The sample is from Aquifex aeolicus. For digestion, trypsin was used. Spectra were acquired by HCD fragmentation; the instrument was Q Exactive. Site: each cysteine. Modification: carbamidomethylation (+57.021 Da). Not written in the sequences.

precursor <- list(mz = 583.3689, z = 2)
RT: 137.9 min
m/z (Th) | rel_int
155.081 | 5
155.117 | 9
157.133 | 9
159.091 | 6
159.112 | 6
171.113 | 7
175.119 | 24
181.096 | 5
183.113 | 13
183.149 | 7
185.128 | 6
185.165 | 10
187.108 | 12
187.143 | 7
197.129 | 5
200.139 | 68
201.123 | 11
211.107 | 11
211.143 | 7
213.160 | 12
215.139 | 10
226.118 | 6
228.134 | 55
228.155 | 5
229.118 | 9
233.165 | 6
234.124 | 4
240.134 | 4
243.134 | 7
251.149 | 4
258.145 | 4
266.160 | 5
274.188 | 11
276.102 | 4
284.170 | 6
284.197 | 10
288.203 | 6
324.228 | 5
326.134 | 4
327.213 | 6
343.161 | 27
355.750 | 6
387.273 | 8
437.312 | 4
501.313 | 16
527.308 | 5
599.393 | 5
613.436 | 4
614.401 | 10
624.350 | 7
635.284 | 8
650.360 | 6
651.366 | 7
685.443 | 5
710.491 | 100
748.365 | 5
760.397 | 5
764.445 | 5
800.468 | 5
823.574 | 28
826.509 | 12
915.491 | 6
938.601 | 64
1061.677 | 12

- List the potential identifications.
  NLDLPLLLVR (99%)

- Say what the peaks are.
    175.119 y1
  183.149 internal-LP-CO
  185.165 internal-LV-CO
  200.139 a2
  201.123 internal-LD-CO
  211.107 b2-NH3
  211.143 internal-LP
  213.160 internal-LV
  228.134 b2
  229.118 internal-LD
  274.188 y2
  324.228 internal-LPL
  326.134 b3-NH3
  343.161 b3
  355.750 y6^2+
  387.273 y3
  437.312 internal-LPLL
  613.436 y5
  710.491 y6
  823.574 y7
  938.601 y8

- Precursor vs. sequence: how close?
  The calculated m/z is 583.3688, so the error is +0.2 ppm.